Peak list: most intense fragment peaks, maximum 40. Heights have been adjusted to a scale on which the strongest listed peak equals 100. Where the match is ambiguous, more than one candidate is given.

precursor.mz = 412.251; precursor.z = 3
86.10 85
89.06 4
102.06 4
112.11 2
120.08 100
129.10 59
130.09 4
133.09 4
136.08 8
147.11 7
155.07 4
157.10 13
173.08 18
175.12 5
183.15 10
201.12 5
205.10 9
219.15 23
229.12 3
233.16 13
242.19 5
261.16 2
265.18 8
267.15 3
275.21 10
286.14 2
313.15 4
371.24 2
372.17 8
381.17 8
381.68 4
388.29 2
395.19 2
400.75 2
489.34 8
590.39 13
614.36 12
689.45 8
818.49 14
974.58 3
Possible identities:
  IFGVEVTTLKK	near certain
Mods: none
Molecular formula: C58H99N13O16
Intensity explained: 75%
Bonds covered: 8 of 10
Precursor neutral mass: 1233.731 Da
Ion assignments: y1+ +K at 147.11 | y2+ +K at 275.21 | y3+ +L at 388.29 | y4+ +T at 489.34 | y5+ +T at 590.39 | y6+ +V at 689.45 | y7+ +E at 818.49 | y9+ +GV at 974.58 | b2+ +IF at 261.16 | y1-H2O+ at 129.10 | y1-NH3+ at 130.09 | y7-H2O++ at 400.75 | a2+ at 233.16 | GV internal at 157.10 | VT internal at 201.12 | FG internal at 205.10 | VE internal at 229.12 | LK internal at 242.19 | GVE internal at 286.14 | imm L/I at 86.10 | imm E at 102.06 | imm F at 120.08

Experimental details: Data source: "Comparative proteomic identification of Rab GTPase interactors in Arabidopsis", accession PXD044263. Organism: Arabidopsis thaliana. Proteins were digested with trypsin. The peptides were measured on Q Exactive.